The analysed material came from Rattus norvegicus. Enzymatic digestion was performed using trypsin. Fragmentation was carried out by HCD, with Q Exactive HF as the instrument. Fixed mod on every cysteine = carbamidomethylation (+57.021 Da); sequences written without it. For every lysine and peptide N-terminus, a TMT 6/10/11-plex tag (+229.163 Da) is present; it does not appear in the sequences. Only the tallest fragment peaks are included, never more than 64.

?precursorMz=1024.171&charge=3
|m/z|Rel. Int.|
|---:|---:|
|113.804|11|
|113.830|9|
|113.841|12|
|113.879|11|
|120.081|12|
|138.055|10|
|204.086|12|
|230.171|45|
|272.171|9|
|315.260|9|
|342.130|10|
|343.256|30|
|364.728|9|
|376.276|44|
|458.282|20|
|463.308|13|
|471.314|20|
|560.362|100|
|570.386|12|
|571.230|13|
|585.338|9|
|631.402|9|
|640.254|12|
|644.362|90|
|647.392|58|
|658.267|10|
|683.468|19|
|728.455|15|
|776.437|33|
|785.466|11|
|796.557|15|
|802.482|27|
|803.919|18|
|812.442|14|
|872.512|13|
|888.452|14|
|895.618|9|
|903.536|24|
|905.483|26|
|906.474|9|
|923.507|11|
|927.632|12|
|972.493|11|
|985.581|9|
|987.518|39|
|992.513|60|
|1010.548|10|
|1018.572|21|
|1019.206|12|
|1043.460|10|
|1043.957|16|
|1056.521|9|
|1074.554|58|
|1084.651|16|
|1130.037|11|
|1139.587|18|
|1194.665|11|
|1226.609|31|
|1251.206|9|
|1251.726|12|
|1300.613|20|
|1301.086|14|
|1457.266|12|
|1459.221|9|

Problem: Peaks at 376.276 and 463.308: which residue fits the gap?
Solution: Peak-to-peak difference 87.032; matches serine (S), residue mass 87.032.

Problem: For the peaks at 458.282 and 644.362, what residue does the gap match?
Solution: The gap is 186.080, which matches tryptophan (W), residue mass 186.079.

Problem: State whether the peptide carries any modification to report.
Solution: Yes, report oxidation on M5.

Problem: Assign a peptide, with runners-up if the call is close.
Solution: DLWPM(+15.99)VSPEDTQSLSFSEESPSK - near certain, 98%

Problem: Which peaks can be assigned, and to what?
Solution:
- 376.276: y1+
- 463.308: y2+
- 560.362: y3+
- 647.392: y4+
- 776.437: y5+
- 905.483: y6+
- 992.513: y7+
- 1139.587: y8+
- 1226.609: y9+
- 458.282: b2+
- 644.362: b3+
- 888.452: b5+
- 987.518: b6+
- 1074.554: b7+
- 272.171: y3-NH3++
- 1010.548: b7-CH4SO+
- 342.130: internal-PED
- 658.267: internal-PEDTQS
- 120.081: immonium F
- 230.171: whole tag

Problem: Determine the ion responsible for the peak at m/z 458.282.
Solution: The peak at m/z 458.282 belongs to b2+, i.e. the first 2 residues (DL), charge 1+.

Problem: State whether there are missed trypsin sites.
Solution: No missed cleavages.

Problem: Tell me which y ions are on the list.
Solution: y1, y2, y3, y4, y5, y6, y7, y8 and y9.